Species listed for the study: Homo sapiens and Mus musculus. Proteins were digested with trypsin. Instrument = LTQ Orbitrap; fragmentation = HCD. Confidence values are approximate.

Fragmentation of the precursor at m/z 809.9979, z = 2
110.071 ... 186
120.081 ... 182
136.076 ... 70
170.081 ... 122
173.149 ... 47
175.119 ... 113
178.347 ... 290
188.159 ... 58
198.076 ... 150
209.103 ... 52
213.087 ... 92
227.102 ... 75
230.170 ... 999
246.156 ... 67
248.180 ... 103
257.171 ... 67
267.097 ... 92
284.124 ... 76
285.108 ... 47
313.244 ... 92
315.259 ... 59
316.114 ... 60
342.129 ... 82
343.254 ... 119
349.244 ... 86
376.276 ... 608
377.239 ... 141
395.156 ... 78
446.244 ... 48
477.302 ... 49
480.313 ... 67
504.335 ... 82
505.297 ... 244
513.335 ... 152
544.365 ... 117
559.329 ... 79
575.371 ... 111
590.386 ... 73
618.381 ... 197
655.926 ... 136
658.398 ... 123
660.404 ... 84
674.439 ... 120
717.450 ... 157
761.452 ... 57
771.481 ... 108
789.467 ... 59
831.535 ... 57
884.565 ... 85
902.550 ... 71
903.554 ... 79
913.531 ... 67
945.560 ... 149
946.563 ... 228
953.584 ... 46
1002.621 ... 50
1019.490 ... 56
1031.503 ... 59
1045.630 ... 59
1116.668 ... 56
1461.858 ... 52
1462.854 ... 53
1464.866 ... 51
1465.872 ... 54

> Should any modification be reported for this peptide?
Yes. To be listed: a TMT 6/10/11-plex tag on the N-terminus and a TMT 6/10/11-plex tag on K10.

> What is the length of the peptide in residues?
Length: 10 residues.

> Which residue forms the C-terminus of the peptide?
Lysine (K).

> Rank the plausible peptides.
(+229.16)-FQLVLDVAQK(+229.16) - 99%

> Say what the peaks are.
m/z 120.081: immonium F
m/z 230.170: cleaved tag
m/z 349.244: a1
m/z 376.276: y1
m/z 377.239: b1
m/z 477.302: a2
m/z 504.335: y2
m/z 505.297: b2
m/z 575.371: y3
m/z 590.386: a3
m/z 618.381: b3
m/z 674.439: y4
m/z 717.450: b4
m/z 789.467: y5
m/z 902.550: y6
m/z 903.554: y6 M+1
m/z 945.560: b6

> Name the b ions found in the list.
b1, b2, b3, b4 and b6.

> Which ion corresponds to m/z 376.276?
m/z 376.276 = y1; the last residue (K), charge 1+.